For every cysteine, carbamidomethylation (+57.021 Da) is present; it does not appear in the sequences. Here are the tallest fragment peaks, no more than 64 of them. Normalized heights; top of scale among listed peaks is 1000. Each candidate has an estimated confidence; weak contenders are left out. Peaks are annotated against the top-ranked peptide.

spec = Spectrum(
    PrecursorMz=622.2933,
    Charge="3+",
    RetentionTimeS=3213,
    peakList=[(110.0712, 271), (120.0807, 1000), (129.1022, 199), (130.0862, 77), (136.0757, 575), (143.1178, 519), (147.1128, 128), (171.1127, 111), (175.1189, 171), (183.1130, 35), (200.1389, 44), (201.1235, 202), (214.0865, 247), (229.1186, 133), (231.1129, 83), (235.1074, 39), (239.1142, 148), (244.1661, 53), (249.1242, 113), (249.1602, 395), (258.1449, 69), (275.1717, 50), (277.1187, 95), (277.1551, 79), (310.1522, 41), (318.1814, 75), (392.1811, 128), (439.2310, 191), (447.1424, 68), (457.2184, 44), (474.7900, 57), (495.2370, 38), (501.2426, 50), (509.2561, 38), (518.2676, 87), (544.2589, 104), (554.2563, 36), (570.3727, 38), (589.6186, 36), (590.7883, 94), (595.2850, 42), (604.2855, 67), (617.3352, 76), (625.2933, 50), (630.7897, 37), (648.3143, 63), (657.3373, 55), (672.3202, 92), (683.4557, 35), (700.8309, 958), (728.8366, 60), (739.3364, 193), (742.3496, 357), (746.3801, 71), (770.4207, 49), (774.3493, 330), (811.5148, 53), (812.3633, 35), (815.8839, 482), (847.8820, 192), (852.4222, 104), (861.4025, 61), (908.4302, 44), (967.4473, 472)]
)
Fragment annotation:
120.0807 → F immonium
700.8309 → y11^2
136.0757 → Y immonium
143.1178 → a2
815.8839 → y13-CH4SO^2
742.3496 → y12-CH4SO^2
774.3493 → y12^2
201.1235 → int(EV-CO)
847.8820 → y13^2
175.1189 → y1
229.1186 → int(EV)
171.1127 → b2
590.7883 → y9^2
672.3202 → y10^2
518.2676 → y4
617.3352 → y5
318.1814 → b3
746.3801 → y6
861.4025 → y7
501.2426 → y4-NH3
509.2561 → y8^2
Leading candidate: GLFM(ox)GYYRDEVNTQR
Confidence: 99%
Not ruled out: nothing close
Modifications: oxidation on M4 | Precursor error: +0.4 ppm | Intensity explained: 57% | Bond coverage: 11 of 14 | Taxon: Dehalobacter restrictus | Residues the ladder does not order: G1-L2, N12-Q14
Probable second peptide in the scan: YIDINADYRT [z=2] - b2 277.1551, b3 392.1811, y3 439.2310, y4 554.2563, y5 625.2933, y6 739.3364, y7 852.4222, y8 967.4473

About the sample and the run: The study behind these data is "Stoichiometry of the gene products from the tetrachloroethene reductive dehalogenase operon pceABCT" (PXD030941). Organism of origin: Dehalobacter restrictus. The digesting enzyme was trypsin. Setup: Orbitrap Exploris 480, HCD.